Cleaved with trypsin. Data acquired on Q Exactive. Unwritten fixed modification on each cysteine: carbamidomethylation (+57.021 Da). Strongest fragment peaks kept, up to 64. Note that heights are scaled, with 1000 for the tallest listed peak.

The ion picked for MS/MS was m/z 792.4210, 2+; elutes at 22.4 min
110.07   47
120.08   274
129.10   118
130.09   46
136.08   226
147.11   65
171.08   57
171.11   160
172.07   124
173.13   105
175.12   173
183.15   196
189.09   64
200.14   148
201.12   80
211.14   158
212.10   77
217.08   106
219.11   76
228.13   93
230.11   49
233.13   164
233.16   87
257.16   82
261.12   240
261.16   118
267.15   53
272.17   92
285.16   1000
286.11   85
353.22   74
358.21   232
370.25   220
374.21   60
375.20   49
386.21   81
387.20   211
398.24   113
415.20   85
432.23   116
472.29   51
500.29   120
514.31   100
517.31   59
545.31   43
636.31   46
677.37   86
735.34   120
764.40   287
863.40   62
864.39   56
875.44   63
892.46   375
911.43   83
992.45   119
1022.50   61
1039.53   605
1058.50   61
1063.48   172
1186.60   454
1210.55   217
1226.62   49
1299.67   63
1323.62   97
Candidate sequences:
  IGNLFFQSYRPNK, probability 99%
Chemical formula: C74H110N20O19; Calculated monoisotopic mass: 1582.8256 Da; Precursor mass error: +1.2 ppm; Explained intensity: 61%; Observed mass: 1582.827 Da; Residues whose order the peaks leave open: I1-G2
Interpreted peaks:
m/z 120.08: immonium F
m/z 129.10: y1-H2O
m/z 130.09: y1-NH3
m/z 136.08: immonium Y
m/z 147.11: y1
m/z 171.11: b2
m/z 172.07: internal GN
m/z 200.14: internal NL-CO
m/z 212.10: internal PN
m/z 228.13: internal NL
m/z 257.16: a3
m/z 261.16: y2
m/z 267.15: b3-H2O
m/z 285.16: b3
m/z 358.21: y3
m/z 370.25: a4
m/z 375.20: internal NLF
m/z 398.24: b4
m/z 432.23: internal GNLF
m/z 514.31: y4
m/z 517.31: a5
m/z 545.31: b5
m/z 677.37: y5
m/z 764.40: y6
m/z 875.44: y7-NH3
m/z 892.46: y7
m/z 1022.50: y8-NH3
m/z 1039.53: y8
m/z 1186.60: y9
m/z 1226.62: b10
m/z 1299.67: y10